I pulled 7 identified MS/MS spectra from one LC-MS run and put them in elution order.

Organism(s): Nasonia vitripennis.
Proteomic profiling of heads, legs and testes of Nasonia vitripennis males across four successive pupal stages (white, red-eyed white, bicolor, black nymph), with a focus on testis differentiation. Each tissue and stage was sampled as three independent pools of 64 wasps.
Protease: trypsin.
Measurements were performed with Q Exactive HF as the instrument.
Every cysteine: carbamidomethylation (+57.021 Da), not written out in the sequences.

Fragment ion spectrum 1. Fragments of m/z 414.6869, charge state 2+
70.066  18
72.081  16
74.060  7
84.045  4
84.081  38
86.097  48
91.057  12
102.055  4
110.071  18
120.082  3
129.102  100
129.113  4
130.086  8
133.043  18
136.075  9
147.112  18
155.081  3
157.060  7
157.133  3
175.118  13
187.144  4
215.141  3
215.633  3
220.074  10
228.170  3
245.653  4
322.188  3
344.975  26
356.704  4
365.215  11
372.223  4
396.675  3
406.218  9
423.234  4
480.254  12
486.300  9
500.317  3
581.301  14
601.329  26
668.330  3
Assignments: 74.06 (Imm-T) | 120.08 (Imm-F) | 129.11 (Imm-R) | 133.04 (a1+) | 175.12 (y1+) | 220.07 (a2+) | 322.19 (y2+) | 423.23 (y3+) | 480.25 (y4+) | 581.30 (y5+) | 668.33 (y6+)
Proposed peptide: CSTGTFR
Assignment confidence: 0.99
Also possible: -
Theoretical neutral mass: 827.3596 Da

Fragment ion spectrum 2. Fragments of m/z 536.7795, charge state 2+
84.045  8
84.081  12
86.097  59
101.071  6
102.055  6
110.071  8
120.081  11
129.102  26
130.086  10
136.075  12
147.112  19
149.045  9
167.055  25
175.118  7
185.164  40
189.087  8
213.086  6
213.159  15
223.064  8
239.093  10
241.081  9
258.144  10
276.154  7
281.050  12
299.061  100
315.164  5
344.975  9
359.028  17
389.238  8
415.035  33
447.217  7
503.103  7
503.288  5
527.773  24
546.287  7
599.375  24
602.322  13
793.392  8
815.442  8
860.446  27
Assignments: 84.05 (Imm-E-H2O) | 84.08 (Imm-K-NH3) | 86.10 (Imm-L/I) | 101.07 (a1+) | 102.06 (Imm-E) | 129.10 (y1-H2O+) | 130.09 (y1-NH3+) | 147.11 (y1+) | 241.08 (b2-NH3+) | 258.14 (y2-H2O+) | 276.15 (y2+) | 389.24 (y3+) | 527.77 (parent-H2O++) | 599.38 (y5+) | 815.44 (y7+)
Proposed peptide: QEDTPLLEK
Assignment confidence: 0.99
Also possible: -
Theoretical neutral mass: 1071.5448 Da
Protein's organism: Nasonia vitripennis

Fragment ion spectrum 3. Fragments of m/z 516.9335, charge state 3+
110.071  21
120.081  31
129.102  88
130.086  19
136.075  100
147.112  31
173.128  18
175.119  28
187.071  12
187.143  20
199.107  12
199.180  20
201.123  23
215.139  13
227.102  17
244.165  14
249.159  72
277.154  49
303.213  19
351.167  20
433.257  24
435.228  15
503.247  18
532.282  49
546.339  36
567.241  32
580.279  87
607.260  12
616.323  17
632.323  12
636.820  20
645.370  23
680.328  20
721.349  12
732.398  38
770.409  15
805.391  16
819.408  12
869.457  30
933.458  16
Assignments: 129.10 (y1-H2O+) | 130.09 (y1-NH3+) | 147.11 (y1+) | 351.17 (y3+) | 503.25 (y5-CH4SO+) | 567.24 (y5+) | 616.32 (y6-CH4SO+) | 680.33 (y6+) | 770.41 (b7+) | 869.46 (b8+)
Proposed peptide: NDLKPTTVLSEGM(ox)K
Assignment confidence: 0.90
Also possible: -
Theoretical neutral mass: 1547.7865 Da
Protein's organism: Nasonia vitripennis

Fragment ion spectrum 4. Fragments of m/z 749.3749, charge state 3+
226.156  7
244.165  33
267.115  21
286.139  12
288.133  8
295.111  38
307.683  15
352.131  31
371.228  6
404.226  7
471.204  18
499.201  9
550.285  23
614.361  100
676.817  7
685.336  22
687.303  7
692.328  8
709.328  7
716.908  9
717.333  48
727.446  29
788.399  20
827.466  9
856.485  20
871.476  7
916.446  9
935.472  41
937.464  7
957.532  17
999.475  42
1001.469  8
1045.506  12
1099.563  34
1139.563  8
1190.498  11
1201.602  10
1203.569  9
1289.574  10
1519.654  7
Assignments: 307.68 (y5++) | 404.23 (y3+) | 614.36 (y5+) | 687.30 (b11-NH3++) | 727.45 (y6+) | 788.40 (b6+) | 856.49 (y7+) | 916.45 (b7+) | 957.53 (y8+) | 1045.51 (b8+) | 1201.60 (y10+) | 1289.57 (b10+) | 1519.65 (b12+)
Proposed peptide: IFRENQQEDETELPLQTR
Assignment confidence: 0.90
Also possible: -
Theoretical neutral mass: 2245.0975 Da

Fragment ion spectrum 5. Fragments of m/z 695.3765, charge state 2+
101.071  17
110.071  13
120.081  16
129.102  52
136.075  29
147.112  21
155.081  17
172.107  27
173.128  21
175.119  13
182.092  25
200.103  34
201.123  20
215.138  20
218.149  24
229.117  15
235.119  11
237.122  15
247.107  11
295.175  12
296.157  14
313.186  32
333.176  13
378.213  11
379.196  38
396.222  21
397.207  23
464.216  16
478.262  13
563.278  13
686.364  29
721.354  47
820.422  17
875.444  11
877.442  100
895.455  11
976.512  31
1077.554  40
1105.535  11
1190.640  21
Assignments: 101.07 (a1+) | 129.10 (y1-H2O+) | 147.11 (y1+) | 172.11 (a2+) | 182.09 (b2-H2O+) | 200.10 (b2+) | 201.12 (y2-NH3+) | 215.14 (internal LT) | 218.15 (y2+) | 295.18 (b3-H2O+) | 296.16 (b3-NH3+) | 313.19 (b3+) | 333.18 (y3+) | 396.22 (b4-H2O+) | 397.21 (b4-NH3+) | 464.22 (y4+) | 686.36 (parent-H2O++) | 721.35 (y7+) | 820.42 (y8+) | 877.44 (y9+) | 976.51 (y10+) | 1077.55 (y11+) | 1190.64 (y12+)
Proposed peptide: QALTVGVGTVMDAK
Assignment confidence: 0.99
Also possible: -
Theoretical neutral mass: 1388.7334 Da
Protein's organism: Nasonia vitripennis

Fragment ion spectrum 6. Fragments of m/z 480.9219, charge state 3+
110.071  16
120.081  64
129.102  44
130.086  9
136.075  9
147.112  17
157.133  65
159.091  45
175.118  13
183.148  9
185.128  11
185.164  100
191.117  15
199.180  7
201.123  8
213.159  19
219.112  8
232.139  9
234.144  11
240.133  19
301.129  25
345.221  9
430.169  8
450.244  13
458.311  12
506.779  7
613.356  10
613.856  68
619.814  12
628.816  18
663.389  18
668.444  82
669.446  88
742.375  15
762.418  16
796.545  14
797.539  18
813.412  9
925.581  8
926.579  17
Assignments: 110.07 (Imm-H) | 129.10 (y1-H2O+) | 130.09 (y1-NH3+) | 147.11 (y1+) | 157.13 (a2+) | 185.13 (b2+) | 234.14 (y2+) | 450.24 (y8++) | 506.78 (y9++) | 619.81 (y11-H2O++) | 628.82 (y11++) | 762.42 (y7+)
Proposed peptide: AIEDIHGLMNLSK
Assignment confidence: 0.99
Also possible: -
Theoretical neutral mass: 1439.7442 Da
Protein's organism: Nasonia vitripennis

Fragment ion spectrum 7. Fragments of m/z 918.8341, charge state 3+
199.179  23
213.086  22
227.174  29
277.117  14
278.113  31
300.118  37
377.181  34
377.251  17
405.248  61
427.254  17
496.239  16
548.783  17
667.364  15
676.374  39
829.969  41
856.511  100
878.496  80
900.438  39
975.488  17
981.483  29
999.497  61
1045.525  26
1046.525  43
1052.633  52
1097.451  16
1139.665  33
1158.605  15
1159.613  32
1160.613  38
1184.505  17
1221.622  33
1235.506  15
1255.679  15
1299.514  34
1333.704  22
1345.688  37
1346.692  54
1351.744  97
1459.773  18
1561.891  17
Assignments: 213.09 (internal PD) | 300.12 (internal PDS) | 405.25 (internal PPPL) | 496.24 (internal PDSPV) | 667.36 (y13-H2O++) | 676.37 (y13++) | 829.97 (y16++) | 856.51 (y8+) | 878.50 (y17++) | 981.48 (b9-H2O+) | 999.50 (b9+) | 1052.63 (y10+) | 1139.67 (y11+) | 1351.74 (y13+) | 1561.89 (y15+)
Proposed peptide: TLEAQLEDVPPPLPDSPVPLEVIASK
Assignment confidence: 0.90
Also possible: -
Theoretical neutral mass: 2753.4739 Da
Protein's organism: Nasonia vitripennis